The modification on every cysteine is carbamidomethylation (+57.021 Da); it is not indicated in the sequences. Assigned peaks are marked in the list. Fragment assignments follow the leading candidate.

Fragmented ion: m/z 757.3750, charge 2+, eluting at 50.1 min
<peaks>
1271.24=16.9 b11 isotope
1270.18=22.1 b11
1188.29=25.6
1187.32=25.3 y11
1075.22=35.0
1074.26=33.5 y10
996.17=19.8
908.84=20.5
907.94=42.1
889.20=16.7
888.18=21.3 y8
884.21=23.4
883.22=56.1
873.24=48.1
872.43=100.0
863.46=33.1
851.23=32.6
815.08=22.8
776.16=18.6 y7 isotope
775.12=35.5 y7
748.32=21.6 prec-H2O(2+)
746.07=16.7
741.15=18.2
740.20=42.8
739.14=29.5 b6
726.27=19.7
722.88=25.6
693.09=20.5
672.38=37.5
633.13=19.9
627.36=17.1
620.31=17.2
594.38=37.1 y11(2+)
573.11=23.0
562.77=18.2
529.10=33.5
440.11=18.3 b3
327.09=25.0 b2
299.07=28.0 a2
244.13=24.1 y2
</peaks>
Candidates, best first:
1. YYIGEIDESTVPK: very likely, 90%
PTMs: none
Formula: C69H104N14O24
Precursor error: +0.4 ppm
Explained intensity: 31%
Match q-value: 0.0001

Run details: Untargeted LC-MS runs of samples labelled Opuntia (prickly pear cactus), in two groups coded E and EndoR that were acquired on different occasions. Protein digestion was performed with trypsin. Fragmentation = CID. The fragment scans are low resolution (about ±0.5 m/z).